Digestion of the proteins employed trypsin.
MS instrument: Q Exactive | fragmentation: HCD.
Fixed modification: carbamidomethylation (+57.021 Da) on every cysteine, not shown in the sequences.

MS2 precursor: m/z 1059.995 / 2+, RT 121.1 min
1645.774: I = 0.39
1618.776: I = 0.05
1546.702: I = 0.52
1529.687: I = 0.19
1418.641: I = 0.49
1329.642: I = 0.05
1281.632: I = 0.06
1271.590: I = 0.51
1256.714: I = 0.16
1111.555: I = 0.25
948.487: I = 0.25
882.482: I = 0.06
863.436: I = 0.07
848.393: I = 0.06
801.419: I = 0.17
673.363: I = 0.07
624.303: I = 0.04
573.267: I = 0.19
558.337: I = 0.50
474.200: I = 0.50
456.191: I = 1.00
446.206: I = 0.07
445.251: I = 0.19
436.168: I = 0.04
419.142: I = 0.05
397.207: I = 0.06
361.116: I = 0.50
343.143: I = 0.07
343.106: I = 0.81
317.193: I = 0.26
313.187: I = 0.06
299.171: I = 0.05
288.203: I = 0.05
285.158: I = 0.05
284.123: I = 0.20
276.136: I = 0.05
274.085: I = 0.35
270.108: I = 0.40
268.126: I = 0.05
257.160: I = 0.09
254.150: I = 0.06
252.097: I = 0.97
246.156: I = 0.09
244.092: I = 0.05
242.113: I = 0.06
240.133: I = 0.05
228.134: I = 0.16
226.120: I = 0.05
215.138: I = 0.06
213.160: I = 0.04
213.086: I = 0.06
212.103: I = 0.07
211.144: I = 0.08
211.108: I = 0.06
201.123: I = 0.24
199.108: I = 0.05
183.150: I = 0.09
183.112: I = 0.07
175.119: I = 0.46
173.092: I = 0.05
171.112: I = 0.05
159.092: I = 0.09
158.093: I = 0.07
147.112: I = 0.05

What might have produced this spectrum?
#1 (ac)-ACSIVQFCYFQDLQAAR, 99%

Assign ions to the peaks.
{"y1-NH3+": 158.09, "y1+": 175.12, "int. SI-H2O": 183.11, "int. SI": 201.12, "int. IV": 213.16, "int. VQ": 228.13, "int. QD": 244.09, "y2+": 246.16, "b2+": 274.09, "int. QF": 276.14, "int. LQA": 313.19, "y3+": 317.19, "b3-H2O+": 343.11, "b3+": 361.12, "y4+": 445.25, "a4+": 446.21, "b4-H2O+": 456.19, "b4+": 474.20, "y5+": 558.34, "b5+": 573.27, "y6+": 673.36, "y7+": 801.42, "b7+": 848.39, "y8+": 948.49, "y9+": 1111.56, "y10+": 1271.59, "y11+": 1418.64, "y12-NH3+": 1529.69, "y12+": 1546.70, "y13+": 1645.77}

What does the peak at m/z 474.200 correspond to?
m/z: 474.200 | Ion: b4+ | Description: the first 4 residues (ACSI), charge 1+

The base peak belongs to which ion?
The ion observed at m/z 456.191 is b4-H2O+. It represents the first 4 residues (ACSI), charge 1+ after loss of water.

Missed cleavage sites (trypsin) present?
Count: 0.